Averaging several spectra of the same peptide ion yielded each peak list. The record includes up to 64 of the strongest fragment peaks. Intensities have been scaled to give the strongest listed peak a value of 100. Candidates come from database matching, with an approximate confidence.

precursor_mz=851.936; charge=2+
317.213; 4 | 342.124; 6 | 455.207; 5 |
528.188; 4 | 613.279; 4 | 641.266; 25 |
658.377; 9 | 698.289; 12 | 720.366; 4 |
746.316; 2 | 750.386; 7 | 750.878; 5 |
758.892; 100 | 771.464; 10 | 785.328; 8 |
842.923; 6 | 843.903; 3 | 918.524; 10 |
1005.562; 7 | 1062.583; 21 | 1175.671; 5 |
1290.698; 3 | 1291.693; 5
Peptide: GEPEDLGSFINNLLGK
Confidence in the match: secure, 99%
Modifications: none | Chemical formula: C75H119N19O26 | Calculated mass: 1701.8574 Da | Bonds covered: 9 of 15
Peak labels:
317.213	y3+
658.377	y6+
771.464	y7+
918.524	y8+
1005.562	y9+
1062.583	y10+
1175.671	y11+
1290.698	y12+
758.892	y14++
528.188	b5+
641.266	b6+
698.289	b7+
785.328	b8+
750.386	y14-NH3++
613.279	a6+
842.923	prec-H2O++
342.124	internal-PED
455.207	internal-PEDL
750.878	y14-NH3++ iso1

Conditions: Taxon: Zea mays. Fragmentation was carried out by CID.